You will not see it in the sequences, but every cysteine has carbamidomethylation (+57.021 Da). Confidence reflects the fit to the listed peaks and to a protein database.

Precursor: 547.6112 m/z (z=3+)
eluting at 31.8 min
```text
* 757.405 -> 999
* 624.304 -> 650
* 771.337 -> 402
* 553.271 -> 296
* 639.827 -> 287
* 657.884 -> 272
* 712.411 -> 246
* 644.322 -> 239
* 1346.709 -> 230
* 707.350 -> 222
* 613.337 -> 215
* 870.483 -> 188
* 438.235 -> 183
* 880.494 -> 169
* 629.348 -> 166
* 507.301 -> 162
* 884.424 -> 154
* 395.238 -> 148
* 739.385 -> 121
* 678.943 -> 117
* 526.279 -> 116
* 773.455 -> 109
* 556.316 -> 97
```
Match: GAPHPPSLLM(+15.99)ADTW(+3.99)K (probable)
Modifications: oxidation on M10 and oxidation to kynurenine on W14
Chemical formula: C73H113N19O22S
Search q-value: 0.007
Fragment ions:
y3	438.235
y4	553.271
y5	624.304
y6	771.337
y7	884.424
y11²⁺	639.827
b7	644.322
b8	757.405
b9	870.483
b8-H2O	739.385
precursor-CH4SO³⁺	526.279
internal PHPPSL	629.348

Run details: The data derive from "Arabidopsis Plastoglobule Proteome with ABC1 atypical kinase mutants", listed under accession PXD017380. This sample is of Arabidopsis thaliana origin. The sample: strain: Col-0; time: 2.5 weeks growth; medium: soil, 16 hour photoperiod. Proteolysis was carried out with trypsin. Mass spectrometer used: Q Exactive.